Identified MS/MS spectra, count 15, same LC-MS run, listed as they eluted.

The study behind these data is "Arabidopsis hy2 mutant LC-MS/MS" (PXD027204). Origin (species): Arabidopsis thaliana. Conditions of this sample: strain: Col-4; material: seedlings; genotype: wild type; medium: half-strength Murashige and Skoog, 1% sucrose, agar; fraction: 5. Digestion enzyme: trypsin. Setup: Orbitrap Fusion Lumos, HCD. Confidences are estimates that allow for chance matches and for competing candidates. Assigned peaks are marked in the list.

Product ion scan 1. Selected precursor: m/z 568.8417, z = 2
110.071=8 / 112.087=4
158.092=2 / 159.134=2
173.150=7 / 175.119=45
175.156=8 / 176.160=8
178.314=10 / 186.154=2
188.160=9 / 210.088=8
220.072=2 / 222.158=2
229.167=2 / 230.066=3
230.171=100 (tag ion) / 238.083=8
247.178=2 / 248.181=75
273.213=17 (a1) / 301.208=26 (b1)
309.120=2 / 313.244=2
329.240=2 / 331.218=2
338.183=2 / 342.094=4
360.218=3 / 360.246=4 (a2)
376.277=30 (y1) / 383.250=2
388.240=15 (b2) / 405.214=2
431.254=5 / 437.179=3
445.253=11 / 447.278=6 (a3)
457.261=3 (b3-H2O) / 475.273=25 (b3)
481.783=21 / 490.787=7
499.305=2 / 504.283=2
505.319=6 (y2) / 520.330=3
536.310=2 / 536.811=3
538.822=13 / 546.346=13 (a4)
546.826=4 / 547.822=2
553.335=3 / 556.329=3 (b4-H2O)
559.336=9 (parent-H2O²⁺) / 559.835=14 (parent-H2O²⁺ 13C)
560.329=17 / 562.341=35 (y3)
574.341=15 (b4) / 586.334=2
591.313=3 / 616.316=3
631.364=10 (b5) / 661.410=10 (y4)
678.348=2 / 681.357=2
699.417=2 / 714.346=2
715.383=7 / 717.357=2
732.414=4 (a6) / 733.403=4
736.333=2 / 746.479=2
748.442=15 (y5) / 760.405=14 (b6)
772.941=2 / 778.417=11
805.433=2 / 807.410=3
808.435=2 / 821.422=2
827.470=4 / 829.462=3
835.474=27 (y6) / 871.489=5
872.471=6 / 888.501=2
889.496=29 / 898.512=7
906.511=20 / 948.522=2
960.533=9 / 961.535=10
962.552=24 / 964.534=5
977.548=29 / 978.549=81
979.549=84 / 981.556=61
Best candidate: (+229.16)-ASSVGEK(+229.16) via the M+1 peak (0.99)

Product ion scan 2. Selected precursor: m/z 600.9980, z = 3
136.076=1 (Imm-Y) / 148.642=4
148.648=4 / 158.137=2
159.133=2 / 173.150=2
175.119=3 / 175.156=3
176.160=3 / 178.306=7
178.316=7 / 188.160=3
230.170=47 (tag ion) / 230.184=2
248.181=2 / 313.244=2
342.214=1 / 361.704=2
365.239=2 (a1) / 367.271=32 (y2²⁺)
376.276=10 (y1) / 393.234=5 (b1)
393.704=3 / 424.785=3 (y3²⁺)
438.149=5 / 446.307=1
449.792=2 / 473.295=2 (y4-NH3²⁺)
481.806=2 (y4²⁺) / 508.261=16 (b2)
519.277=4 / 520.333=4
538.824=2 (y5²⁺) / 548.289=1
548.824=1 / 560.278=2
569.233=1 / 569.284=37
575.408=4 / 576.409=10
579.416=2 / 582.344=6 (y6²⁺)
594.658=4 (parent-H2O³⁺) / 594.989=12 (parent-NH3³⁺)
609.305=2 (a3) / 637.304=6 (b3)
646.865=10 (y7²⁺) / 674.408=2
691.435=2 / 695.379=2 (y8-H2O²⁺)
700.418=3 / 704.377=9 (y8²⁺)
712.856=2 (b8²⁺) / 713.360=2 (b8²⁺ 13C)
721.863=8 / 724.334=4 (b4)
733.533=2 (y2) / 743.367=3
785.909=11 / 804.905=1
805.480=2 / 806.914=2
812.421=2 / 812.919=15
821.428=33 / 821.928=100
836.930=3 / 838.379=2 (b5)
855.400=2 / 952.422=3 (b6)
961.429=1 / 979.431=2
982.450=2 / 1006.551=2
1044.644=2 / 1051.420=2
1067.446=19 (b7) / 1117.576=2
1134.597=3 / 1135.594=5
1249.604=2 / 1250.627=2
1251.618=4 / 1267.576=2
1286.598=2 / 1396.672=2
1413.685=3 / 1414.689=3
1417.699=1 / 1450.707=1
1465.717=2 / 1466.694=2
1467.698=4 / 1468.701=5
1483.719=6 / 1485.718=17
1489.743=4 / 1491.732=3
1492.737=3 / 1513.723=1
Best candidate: (+229.16)-YDESNNDK(+229.16)K(+229.16) via the M+1 peak (0.99)

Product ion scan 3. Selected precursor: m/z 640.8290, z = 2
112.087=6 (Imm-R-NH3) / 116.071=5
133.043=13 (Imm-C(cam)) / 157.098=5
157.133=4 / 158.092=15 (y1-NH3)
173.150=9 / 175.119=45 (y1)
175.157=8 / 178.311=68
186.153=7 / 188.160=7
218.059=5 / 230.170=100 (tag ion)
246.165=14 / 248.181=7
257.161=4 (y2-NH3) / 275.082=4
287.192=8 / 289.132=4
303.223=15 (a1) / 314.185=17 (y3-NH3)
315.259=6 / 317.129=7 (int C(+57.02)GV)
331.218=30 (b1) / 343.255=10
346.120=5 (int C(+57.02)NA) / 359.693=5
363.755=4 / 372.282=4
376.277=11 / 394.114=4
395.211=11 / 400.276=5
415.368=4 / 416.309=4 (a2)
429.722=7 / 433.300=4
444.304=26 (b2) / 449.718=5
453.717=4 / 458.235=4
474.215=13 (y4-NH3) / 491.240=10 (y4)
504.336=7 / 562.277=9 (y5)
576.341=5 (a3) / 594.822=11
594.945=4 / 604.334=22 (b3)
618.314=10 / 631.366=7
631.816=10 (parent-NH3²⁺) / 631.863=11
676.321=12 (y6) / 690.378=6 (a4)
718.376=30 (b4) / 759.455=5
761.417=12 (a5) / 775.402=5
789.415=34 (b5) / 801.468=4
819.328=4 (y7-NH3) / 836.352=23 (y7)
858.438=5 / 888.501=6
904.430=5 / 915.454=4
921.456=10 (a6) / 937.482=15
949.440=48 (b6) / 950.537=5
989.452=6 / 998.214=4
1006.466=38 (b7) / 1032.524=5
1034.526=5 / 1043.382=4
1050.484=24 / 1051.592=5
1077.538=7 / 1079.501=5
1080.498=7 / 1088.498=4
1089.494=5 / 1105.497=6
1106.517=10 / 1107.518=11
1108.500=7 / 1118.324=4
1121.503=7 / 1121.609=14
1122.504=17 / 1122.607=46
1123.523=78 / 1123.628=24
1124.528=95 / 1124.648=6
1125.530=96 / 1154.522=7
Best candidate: (+229.16)-TLC(+57.02)NAC(+57.02)GVR via the M+1 peak (0.99)

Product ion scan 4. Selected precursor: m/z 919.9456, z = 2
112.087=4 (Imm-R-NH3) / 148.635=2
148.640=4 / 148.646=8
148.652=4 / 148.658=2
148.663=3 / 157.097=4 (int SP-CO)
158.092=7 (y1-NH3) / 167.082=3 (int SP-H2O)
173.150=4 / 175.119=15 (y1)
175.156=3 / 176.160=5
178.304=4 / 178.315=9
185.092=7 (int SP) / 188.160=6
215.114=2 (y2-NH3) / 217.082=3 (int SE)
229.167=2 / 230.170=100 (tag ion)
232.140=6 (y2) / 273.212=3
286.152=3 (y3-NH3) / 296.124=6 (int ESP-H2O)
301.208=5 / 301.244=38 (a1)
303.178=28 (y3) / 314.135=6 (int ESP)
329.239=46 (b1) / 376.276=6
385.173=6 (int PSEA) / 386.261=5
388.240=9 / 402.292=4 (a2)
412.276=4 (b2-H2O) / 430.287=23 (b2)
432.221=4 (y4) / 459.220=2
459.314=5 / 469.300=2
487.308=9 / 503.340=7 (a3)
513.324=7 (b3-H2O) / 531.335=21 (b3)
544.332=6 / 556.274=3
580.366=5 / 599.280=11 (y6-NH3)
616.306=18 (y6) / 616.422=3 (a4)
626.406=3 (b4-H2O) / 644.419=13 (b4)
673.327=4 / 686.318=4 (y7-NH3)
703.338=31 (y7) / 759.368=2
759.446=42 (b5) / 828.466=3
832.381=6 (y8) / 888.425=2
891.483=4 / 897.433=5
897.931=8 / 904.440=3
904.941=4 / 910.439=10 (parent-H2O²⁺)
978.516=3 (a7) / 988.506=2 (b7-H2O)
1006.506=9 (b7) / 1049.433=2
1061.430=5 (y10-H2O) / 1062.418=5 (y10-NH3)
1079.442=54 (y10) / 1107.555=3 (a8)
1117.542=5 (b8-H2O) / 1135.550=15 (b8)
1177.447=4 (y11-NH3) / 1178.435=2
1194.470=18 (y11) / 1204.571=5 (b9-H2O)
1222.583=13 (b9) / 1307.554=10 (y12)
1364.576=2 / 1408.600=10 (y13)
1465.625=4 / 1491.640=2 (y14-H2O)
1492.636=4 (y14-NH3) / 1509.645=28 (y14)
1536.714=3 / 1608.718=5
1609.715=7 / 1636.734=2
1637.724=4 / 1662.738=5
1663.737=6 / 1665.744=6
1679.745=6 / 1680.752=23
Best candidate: (+229.16)-VTTLDC(+57.02)SESPSEAGR via the M+1 peak (0.99)

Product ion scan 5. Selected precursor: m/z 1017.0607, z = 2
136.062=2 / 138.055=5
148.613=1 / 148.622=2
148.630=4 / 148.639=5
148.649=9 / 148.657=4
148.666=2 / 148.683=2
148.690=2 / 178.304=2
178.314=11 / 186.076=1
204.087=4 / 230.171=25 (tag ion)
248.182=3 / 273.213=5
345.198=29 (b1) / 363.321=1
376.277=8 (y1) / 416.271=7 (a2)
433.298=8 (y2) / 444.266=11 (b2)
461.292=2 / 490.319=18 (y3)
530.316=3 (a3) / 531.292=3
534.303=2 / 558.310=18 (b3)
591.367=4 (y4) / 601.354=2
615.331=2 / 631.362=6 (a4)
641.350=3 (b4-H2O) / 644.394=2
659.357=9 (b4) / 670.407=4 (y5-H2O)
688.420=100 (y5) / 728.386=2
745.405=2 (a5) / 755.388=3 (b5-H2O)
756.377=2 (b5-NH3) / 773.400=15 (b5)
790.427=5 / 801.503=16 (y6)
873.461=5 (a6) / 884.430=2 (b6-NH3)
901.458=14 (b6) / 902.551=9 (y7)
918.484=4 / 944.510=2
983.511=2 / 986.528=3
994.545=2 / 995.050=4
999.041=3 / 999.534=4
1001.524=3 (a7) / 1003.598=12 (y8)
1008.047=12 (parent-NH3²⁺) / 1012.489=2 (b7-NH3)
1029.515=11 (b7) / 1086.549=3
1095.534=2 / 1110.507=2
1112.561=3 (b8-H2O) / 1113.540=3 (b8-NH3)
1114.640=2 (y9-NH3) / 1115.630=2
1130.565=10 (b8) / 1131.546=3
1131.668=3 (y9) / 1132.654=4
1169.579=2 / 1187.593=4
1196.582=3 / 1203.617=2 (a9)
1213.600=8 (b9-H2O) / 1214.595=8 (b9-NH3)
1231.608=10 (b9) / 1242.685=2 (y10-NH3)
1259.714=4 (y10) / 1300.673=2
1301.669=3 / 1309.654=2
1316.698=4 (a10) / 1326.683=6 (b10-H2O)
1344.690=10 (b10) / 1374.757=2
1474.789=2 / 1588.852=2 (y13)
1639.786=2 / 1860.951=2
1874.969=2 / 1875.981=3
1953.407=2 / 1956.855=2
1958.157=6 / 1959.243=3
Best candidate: (+229.16)-DVNTNQQTTLPTGGK(+229.16) via the M+1 peak (0.99)

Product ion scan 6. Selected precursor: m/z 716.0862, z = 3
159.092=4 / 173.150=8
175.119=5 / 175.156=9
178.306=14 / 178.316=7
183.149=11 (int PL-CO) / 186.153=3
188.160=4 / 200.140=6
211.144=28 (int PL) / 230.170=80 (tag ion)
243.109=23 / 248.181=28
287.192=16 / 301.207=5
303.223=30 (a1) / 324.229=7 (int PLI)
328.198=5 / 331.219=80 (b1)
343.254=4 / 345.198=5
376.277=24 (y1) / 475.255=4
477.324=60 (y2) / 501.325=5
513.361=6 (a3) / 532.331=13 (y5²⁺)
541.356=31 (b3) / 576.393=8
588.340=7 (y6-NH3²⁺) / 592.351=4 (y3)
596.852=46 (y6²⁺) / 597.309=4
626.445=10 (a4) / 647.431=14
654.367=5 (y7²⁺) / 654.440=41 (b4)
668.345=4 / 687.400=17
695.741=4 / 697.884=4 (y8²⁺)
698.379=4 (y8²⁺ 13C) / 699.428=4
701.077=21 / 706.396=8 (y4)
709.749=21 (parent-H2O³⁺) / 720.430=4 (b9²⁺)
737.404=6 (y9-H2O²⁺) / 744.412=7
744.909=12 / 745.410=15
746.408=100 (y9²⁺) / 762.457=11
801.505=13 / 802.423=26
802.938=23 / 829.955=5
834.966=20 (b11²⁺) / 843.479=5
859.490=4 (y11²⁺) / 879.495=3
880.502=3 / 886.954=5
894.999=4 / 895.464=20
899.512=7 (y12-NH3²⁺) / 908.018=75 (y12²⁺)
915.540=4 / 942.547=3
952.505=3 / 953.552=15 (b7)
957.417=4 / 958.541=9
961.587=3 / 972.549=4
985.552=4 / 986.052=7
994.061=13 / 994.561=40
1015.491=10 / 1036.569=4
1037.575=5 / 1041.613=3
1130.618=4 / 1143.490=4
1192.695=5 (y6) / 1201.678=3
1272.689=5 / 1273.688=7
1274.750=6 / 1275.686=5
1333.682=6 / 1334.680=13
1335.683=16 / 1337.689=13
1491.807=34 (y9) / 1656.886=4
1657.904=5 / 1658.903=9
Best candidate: (+229.16)-TPLIPSDEK(+229.16)NDTK(+229.16) via the M+1 peak (0.99)

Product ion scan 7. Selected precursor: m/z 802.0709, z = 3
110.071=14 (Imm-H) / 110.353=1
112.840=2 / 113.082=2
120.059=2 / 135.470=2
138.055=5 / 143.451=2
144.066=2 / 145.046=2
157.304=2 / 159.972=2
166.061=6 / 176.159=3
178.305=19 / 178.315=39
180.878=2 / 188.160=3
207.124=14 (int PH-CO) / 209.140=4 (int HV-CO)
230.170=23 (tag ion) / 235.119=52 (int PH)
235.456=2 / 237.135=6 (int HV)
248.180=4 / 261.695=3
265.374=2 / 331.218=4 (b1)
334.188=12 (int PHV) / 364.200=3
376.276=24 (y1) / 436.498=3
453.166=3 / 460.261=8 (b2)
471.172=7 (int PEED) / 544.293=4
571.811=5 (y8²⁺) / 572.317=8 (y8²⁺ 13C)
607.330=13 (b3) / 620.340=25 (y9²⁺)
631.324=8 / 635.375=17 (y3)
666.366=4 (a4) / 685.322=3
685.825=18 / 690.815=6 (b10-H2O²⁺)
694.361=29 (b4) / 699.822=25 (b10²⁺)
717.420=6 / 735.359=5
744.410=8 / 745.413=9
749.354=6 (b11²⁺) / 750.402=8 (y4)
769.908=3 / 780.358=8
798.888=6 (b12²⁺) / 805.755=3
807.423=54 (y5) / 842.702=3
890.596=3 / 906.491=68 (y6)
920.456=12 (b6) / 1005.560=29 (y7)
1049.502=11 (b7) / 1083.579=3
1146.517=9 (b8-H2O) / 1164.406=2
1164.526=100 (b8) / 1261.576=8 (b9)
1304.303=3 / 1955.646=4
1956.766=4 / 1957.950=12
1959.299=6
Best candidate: (+229.16)-TEFSPEEDPHVVGDC(+57.02)VK(+229.16) via the M+1 peak (0.99)

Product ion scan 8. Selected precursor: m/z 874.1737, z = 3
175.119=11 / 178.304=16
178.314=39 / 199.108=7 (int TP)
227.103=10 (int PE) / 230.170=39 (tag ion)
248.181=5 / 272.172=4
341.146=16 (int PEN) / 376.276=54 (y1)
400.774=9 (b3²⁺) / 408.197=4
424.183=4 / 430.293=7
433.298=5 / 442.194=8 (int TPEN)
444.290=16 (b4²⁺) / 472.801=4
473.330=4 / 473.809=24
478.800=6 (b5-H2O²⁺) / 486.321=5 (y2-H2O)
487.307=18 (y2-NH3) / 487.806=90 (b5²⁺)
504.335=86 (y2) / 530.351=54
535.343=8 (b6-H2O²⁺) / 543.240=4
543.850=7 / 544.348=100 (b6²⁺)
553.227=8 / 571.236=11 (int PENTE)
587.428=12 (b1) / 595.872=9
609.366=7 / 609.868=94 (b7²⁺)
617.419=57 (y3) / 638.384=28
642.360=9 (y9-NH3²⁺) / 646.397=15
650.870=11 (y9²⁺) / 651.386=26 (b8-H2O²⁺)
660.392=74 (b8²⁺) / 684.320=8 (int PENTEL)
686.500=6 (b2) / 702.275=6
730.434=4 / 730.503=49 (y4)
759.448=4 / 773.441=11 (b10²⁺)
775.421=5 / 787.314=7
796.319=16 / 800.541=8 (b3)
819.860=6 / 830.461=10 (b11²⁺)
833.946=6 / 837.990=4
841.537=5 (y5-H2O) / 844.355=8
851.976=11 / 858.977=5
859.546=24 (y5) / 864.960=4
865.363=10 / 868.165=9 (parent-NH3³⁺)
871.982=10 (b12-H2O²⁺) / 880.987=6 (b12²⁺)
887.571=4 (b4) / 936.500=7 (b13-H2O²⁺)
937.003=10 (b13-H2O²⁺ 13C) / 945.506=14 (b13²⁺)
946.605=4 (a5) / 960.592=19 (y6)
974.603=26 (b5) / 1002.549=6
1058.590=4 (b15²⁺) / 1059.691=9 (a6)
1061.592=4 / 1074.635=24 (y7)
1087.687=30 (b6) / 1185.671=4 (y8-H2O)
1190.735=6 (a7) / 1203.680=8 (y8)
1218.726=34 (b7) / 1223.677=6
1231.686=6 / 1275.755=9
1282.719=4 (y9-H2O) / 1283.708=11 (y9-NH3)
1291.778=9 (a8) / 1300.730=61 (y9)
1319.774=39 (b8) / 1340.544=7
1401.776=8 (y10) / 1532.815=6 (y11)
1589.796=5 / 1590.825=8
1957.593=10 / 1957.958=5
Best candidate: (+229.16)-K(+229.16)VNSSIMTPENTELIQK(+229.16) via the M+1 peak (0.99)

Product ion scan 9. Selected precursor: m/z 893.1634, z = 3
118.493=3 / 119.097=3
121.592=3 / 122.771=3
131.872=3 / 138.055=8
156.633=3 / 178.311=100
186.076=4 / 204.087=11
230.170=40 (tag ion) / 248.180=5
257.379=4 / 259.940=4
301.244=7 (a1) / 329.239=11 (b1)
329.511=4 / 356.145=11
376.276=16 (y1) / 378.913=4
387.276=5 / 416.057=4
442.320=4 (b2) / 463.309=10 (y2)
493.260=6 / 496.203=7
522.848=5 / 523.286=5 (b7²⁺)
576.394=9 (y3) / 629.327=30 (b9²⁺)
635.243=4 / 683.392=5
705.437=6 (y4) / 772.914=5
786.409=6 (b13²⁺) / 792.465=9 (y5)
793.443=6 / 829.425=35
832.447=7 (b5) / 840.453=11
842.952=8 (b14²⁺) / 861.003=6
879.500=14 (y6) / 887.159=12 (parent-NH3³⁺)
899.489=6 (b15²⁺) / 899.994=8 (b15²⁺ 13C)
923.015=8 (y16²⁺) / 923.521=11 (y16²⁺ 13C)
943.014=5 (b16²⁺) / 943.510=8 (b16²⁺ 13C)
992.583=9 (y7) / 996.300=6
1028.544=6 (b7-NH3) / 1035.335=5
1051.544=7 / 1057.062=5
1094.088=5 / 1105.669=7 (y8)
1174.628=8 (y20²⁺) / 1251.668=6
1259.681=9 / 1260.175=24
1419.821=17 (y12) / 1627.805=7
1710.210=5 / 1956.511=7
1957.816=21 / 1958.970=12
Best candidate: (+229.16)-VLC(+57.02)TEGRPDGTGVLLSSELSK(+229.16) via the M+1 peak (0.99)

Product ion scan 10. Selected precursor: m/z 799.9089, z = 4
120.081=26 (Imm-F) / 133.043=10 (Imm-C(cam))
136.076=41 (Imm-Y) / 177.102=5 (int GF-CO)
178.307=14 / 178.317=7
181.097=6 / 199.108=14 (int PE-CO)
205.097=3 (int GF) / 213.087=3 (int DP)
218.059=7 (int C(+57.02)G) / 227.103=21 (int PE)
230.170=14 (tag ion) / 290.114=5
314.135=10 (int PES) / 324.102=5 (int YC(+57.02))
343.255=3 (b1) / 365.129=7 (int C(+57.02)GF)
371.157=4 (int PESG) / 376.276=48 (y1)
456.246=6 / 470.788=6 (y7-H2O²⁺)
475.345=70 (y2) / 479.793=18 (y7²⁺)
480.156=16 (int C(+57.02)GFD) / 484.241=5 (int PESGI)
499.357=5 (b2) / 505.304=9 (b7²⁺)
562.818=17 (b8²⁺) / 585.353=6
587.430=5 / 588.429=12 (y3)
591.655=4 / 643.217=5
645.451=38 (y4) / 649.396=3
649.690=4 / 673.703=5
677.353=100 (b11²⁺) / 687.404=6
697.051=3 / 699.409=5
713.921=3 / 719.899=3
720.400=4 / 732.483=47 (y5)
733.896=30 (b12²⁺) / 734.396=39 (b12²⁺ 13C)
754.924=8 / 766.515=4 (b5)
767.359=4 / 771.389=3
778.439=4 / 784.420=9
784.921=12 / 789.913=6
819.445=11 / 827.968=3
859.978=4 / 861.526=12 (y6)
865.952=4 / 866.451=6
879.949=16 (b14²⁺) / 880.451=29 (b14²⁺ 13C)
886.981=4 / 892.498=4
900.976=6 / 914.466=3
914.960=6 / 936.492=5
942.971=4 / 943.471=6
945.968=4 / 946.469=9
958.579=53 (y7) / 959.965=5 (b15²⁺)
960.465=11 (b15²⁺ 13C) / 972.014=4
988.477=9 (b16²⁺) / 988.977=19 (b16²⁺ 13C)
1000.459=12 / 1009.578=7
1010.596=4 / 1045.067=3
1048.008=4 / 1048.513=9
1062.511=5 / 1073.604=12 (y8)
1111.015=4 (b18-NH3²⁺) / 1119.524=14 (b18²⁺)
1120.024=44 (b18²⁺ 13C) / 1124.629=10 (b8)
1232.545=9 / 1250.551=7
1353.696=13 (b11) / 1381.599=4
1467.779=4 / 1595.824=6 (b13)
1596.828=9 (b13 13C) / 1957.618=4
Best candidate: (+229.16)-IRPAVQDDGGDIEYC(+57.02)GFDPESGIVK(+229.16) via the M+1 peak (0.99)

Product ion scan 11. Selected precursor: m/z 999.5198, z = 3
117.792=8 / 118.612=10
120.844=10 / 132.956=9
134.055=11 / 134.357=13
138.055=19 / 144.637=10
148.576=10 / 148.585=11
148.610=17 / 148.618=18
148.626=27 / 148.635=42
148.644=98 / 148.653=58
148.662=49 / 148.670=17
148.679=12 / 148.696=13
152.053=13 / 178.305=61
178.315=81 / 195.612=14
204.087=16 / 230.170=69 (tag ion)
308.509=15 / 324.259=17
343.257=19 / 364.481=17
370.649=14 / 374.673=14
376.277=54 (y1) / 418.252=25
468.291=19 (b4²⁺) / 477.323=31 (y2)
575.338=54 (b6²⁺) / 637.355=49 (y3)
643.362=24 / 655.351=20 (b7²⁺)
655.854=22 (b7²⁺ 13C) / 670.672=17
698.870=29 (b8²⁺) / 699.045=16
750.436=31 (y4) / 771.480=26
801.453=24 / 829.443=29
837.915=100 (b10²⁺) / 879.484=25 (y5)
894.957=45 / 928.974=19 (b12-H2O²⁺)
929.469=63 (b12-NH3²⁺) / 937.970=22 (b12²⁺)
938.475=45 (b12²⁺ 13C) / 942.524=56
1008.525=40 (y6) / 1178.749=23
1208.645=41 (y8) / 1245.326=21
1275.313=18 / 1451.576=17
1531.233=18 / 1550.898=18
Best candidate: (+229.16)-K(+229.16)YANVDC(+57.02)SYDLSLEELC(+57.02)TK(+229.16) via the M+1 peak (0.99)

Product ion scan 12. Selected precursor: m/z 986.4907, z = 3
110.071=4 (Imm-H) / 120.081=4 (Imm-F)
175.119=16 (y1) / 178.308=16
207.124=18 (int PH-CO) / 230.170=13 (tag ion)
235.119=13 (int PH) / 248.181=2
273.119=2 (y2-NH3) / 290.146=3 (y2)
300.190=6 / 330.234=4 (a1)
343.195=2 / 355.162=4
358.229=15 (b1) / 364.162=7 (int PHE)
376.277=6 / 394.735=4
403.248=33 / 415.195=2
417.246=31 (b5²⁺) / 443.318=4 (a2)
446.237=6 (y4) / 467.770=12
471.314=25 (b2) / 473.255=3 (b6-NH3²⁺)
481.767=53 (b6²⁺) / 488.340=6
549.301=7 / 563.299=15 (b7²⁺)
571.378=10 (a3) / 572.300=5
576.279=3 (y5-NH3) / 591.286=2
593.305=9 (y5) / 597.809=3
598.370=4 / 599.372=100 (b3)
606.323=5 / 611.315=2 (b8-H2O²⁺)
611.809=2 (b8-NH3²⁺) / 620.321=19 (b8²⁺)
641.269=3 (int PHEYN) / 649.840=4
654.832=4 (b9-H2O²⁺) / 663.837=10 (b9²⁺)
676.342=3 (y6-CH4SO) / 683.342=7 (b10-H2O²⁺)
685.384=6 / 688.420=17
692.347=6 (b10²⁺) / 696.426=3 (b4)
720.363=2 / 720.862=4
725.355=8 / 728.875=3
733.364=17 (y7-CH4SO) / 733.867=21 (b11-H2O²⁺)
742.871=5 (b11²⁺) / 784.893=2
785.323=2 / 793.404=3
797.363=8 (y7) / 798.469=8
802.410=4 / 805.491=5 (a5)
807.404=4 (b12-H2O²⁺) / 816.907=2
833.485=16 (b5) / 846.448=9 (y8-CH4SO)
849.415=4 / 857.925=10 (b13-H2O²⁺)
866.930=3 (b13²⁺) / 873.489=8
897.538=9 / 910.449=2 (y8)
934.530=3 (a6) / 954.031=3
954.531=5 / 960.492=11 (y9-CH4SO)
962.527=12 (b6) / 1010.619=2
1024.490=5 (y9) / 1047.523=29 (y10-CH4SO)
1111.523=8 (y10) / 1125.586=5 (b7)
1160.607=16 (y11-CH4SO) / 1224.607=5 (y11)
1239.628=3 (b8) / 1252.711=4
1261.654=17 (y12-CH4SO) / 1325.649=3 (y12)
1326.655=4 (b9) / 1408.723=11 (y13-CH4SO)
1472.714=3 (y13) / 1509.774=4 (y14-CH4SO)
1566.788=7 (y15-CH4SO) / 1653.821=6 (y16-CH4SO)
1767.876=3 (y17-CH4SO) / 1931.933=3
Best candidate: (+229.16)-QLQPHEYNSGTFTLSNLGM(+15.99)FGVDR via the M+1 peak (0.99)

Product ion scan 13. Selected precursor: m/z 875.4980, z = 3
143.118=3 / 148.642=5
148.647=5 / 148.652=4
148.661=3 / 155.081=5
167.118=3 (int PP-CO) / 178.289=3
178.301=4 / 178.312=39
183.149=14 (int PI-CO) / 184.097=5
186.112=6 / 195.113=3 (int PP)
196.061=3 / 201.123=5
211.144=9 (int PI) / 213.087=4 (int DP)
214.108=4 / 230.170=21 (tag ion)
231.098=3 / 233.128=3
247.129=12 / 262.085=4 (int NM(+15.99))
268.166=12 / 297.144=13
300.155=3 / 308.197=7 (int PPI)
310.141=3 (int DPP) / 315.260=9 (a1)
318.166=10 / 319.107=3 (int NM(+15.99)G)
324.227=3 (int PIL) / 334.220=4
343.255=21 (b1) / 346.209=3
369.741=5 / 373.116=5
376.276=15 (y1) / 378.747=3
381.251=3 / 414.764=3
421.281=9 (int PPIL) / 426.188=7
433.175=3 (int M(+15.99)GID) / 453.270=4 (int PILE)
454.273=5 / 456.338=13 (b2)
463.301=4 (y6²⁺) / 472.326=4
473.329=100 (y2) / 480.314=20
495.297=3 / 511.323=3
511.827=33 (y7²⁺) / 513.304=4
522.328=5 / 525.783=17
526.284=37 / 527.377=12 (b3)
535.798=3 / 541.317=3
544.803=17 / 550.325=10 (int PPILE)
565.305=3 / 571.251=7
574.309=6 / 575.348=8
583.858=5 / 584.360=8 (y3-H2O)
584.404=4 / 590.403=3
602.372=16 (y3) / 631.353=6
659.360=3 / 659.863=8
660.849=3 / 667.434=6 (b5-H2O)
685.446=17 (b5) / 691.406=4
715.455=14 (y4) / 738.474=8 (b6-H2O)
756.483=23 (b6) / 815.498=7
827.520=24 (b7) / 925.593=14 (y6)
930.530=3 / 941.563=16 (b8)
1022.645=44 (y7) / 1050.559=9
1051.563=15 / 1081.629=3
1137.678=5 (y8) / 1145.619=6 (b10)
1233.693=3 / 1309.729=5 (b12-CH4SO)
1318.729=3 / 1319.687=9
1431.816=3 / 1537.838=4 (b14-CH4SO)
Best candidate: (+229.16)-IIAGTAANM(+15.99)GIDIDPPILEPK(+229.16) via the M+1 peak (0.99)

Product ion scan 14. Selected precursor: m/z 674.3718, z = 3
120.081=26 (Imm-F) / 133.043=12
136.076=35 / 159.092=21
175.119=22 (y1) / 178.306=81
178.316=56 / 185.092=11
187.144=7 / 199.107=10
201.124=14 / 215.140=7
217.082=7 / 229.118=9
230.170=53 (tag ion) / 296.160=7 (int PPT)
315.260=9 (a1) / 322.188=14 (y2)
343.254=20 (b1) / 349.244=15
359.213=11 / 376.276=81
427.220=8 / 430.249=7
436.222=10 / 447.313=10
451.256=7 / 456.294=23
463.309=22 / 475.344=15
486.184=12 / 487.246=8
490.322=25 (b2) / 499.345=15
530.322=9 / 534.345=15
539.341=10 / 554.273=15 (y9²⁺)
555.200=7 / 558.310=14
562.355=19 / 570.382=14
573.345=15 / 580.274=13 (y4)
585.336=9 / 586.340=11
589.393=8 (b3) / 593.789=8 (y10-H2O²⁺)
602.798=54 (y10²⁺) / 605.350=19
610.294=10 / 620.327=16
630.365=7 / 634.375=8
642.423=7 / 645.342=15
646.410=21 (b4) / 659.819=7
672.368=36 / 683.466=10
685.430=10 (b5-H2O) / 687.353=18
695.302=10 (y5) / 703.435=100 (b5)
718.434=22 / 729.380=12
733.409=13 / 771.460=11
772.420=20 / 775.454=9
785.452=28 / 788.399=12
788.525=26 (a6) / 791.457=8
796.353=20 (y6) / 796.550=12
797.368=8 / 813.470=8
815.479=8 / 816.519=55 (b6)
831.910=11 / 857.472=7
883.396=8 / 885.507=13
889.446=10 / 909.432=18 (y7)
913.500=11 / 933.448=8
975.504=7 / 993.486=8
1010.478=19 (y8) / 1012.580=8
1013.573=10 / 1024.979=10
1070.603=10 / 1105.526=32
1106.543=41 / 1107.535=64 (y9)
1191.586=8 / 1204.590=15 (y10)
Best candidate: (+229.16)-IFVGGLPPTLTDEEFR via the M+1 peak (0.99)

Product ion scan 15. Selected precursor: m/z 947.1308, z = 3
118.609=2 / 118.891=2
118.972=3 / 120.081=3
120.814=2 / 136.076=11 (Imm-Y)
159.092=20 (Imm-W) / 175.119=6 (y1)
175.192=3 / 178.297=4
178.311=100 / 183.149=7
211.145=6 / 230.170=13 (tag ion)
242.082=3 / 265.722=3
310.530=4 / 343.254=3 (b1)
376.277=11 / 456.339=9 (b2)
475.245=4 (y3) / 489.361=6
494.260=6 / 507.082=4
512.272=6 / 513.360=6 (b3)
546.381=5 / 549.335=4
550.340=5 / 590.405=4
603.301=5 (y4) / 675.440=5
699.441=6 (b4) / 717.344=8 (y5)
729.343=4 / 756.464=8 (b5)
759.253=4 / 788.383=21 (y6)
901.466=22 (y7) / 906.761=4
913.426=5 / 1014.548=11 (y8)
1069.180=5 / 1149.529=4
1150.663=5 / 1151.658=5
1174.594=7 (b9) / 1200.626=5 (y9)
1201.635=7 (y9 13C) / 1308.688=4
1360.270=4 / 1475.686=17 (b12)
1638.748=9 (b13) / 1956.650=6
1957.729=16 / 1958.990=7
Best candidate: (+229.16)-LIGWGTSDDGEDYWLLANQWNR via the M+1 peak (0.99)